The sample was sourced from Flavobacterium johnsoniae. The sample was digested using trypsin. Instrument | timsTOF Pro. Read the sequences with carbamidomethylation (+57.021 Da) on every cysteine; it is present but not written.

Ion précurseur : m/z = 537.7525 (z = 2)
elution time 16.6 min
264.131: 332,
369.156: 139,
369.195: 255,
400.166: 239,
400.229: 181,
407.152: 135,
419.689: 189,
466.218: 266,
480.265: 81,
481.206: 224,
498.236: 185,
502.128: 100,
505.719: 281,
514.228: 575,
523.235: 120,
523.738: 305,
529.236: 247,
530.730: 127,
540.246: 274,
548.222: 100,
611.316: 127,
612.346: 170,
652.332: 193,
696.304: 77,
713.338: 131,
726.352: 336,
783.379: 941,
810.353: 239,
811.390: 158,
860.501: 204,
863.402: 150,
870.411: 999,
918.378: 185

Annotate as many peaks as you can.
* 369.20 = y3
* 498.24 = y4
* 611.32 = y5
* 726.35 = y6
* 783.38 = y7
* 870.41 = y8
* 481.21 = y4-NH3
* 264.13 = a3
* 529.24 = prec-NH3(2+)
* 407.15 = internal FSGD

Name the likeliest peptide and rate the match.
* GFSGDIEGHR 99%

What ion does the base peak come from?
The ion y8 gives the peak at m/z 870.411; it corresponds to the last 8 residues (SGDIEGHR), charge 1+.

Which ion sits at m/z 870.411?
You are looking at y8 at m/z 870.411, which corresponds to the last 8 residues (SGDIEGHR), charge 1+.

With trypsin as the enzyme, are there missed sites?
It has none.

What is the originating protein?
Aspartyl protease (SAMN05444388_10512, A0A1M5NHJ5), residues 236 to 245; it is shared, with other genes numbering 1.